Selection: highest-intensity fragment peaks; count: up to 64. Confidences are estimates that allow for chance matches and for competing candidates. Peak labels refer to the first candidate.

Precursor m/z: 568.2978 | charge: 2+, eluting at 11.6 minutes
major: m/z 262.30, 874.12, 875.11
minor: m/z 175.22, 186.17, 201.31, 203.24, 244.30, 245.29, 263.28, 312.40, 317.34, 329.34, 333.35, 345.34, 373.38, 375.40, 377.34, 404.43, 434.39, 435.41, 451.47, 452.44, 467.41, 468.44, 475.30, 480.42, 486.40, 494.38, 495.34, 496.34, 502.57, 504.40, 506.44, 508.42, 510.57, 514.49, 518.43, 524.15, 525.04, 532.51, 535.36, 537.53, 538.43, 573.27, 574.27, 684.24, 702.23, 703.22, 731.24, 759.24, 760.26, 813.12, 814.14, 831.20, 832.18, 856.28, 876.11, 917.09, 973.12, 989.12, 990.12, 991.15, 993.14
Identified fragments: 262.30 -> y2 +SR | 573.27 -> y5 +PVD | 702.23 -> y6 +E | 434.39 -> b1 +[+304.2054]-E | 759.24 -> b4 +EPV | 874.12 -> b5 +D | 684.24 -> y6-H2O | 535.36 -> a2 | 435.41 -> b1 M+1 | 574.27 -> y5 M+1 | 703.22 -> y6 M+1 | 760.26 -> b4 M+1 | 875.11 -> b5 M+1
Match: [+304.2054]-EEPVDSR - good, 90%
Mods: an iTRAQ 8-plex tag on the N-terminus; Theoretical neutral mass: 1134.5824 Da; Precursor error: -1.2 ppm; Intensity explained: 66%; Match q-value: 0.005; Order taken from the database: P3-V4, S6-R7

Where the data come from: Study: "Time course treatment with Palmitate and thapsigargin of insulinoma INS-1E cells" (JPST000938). Biological source: Rattus rattus. Recorded for this sample: material: INS-1E insulinoma cells; strain: INS-1E. Enzyme used for proteolysis: trypsin. MS instrument: LTQ Orbitrap Velos | fragmentation: CID. MS2 resolution: low (0.5 m/z tolerance).